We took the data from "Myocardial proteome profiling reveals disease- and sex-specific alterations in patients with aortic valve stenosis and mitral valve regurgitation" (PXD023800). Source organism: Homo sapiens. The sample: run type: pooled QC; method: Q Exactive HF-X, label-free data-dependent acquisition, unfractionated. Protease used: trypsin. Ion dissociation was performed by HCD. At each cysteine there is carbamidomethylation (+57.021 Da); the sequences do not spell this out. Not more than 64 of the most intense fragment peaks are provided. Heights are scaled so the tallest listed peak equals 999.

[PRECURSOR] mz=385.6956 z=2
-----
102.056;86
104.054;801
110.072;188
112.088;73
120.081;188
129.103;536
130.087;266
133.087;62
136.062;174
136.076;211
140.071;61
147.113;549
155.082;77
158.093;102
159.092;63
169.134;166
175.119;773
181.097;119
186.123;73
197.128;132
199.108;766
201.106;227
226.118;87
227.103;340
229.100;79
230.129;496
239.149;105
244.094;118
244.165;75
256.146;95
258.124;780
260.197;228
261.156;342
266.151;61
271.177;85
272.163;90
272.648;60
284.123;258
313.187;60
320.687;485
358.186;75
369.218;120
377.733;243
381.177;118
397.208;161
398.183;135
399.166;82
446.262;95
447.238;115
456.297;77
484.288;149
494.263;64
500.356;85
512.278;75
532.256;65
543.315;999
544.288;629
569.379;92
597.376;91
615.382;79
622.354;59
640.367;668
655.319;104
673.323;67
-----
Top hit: PEGPWGK [possible, 60%] or EPGPWGK [unlikely, 15%] or something unlisted [unlikely, 25%]
Fragment ions for the first candidate: 102.056: Imm-E | 129.103: y1-H2O | 130.087: y1-NH3 | 147.113: y1 | 159.092: Imm-W | 186.123: y2-H2O | 199.108: a2 | 227.103: b2 | 272.648: y5++ | 284.123: b3 | 381.177: b4 | 398.183: internal-GPWG | 544.288: y5 | 655.319: y6-H2O | 673.323: y6